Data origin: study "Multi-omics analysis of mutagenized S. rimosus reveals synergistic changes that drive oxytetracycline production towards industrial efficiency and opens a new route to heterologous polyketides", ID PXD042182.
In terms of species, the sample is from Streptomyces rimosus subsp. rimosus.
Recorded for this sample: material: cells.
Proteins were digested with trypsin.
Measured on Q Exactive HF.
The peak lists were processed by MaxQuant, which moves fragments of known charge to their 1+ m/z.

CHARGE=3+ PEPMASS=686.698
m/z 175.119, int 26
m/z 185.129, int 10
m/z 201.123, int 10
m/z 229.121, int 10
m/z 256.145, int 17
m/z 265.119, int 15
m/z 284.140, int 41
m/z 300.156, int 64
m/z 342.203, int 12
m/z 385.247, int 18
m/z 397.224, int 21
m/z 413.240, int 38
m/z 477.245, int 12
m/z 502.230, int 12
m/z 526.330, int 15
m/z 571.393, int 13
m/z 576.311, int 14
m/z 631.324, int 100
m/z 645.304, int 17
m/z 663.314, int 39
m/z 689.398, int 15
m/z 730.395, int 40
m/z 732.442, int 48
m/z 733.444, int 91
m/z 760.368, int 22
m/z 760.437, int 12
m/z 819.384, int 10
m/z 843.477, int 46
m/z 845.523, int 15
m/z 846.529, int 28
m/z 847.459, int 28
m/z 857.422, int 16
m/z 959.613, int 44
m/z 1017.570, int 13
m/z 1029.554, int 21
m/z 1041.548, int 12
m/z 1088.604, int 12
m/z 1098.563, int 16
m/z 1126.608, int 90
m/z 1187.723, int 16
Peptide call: EYVGAVEAIPWIVPMVER
Assignment confidence: 90%
PTMs: none; Explained intensity: 44%; From protein: L-cysteine:1D-myo-inositol 2-amino-2-deoxy-alpha-D-glucopyranoside ligase (mshC, A0ABY3Z9M7); Residues: 125-142; Order taken from the database: E1-A8, P14-E17
Peak assignments: 175.119 (y1), 265.119 (a2), 300.156 (internal AVE), 397.224 (internal IPW), 413.240 (y7-H2O²⁺), 502.230 (b5-H2O), 631.324 (y5), 730.395 (y6), 819.384 (b8), 843.477 (y7), 1029.554 (y8), 1126.608 (y9)